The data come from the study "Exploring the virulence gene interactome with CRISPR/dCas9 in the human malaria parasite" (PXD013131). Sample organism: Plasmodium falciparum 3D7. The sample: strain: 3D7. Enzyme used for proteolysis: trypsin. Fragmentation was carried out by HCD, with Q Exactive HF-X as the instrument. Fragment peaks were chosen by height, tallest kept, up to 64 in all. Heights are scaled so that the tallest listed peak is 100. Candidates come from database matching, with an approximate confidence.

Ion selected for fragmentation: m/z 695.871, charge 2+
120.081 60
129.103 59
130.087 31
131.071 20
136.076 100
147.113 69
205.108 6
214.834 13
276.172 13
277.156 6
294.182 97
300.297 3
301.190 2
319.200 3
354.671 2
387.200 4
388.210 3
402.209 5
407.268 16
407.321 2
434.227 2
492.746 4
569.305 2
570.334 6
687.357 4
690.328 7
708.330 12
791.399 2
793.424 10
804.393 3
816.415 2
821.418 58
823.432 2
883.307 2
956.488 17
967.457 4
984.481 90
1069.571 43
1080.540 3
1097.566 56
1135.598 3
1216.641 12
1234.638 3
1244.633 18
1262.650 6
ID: RTESFSLYIFK
P(correct): 99%
Mods: none; Chemical formula: C66H99N15O18; Monoisotopic mass: 1389.7293 Da; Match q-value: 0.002; Source protein: Histone H2B (PF3D7_0714000, Q8IBV7); Protein's organism: Plasmodium falciparum; Neutral mass: 1389.727 Da
Matched peaks: 120.081 is F immonium | 129.103 is y1-H2O | 130.087 is y1-NH3 | 136.076 is Y immonium | 147.113 is y1 | 276.172 is y2-H2O | 277.156 is y2-NH3 | 294.182 is y2 | 354.671 is b6^2+ | 387.200 is b3 | 402.209 is b7-H2O^2+ | 407.268 is y3 | 492.746 is b8^2+ | 570.334 is y4 | 687.357 is p-NH3^2+ | 690.328 is b6-H2O | 708.330 is b6 | 793.424 is a7 | 804.393 is b7-NH3 | 821.418 is b7 | 956.488 is a8 | 967.457 is b8-NH3 | 984.481 is b8 | 1069.571 is a9 | 1080.540 is b9-NH3 | 1097.566 is b9 | 1216.641 is a10 | 1234.638 is y10 | 1244.633 is b10